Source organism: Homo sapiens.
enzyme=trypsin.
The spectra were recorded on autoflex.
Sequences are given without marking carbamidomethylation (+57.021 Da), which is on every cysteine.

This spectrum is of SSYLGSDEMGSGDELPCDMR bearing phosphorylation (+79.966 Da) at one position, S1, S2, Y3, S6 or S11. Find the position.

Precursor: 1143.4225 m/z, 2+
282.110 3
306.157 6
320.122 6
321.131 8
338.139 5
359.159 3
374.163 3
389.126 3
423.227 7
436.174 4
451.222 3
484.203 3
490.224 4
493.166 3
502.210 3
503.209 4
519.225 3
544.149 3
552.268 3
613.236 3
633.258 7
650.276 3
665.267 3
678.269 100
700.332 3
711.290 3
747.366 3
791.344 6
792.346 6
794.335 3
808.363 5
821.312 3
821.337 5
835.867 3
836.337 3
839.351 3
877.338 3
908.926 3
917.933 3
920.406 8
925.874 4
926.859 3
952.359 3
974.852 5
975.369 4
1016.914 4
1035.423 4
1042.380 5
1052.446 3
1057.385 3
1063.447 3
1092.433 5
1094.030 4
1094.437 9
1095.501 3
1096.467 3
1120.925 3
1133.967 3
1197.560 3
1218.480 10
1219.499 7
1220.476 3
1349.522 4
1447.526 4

It sits on S11: SSYLGSDEMGS[+79.9663]GDELPCDMR. The evidence from b(8) at 839.351 and y(12) at 1447.526 fits S11 and not S6. On the basis of b(3) at 338.139, y(17)^2 at 974.852 and y(12) at 1447.526, the site that fits is S11, not Y3. b(3) at 338.139, y(17)^2 at 974.852 and y(12) at 1447.526 can be explained by S11 but not by S2.

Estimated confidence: 0.99
Peaks accounted for:
306.157 → y(2)
678.269 → y(5)
791.344 → y(6)
920.406 → y(7)
1035.423 → y(8)
1092.433 → y(9)
1447.526 → y(12)
974.852 → y(17)^2
338.139 → b(3)
451.222 → b(4)
839.351 → b(8)
1218.480 → y(11)-H3PO4
1349.522 → y(12)-H3PO4
925.874 → y(17)-H3PO4^2
320.122 → b(3)-H2O
490.224 → b(5)-H2O
821.337 → b(8)-H2O
952.359 → b(9)-H2O
423.227 → a(4)
1094.437 → parent-H3PO4^2
792.346 → y(6) isotope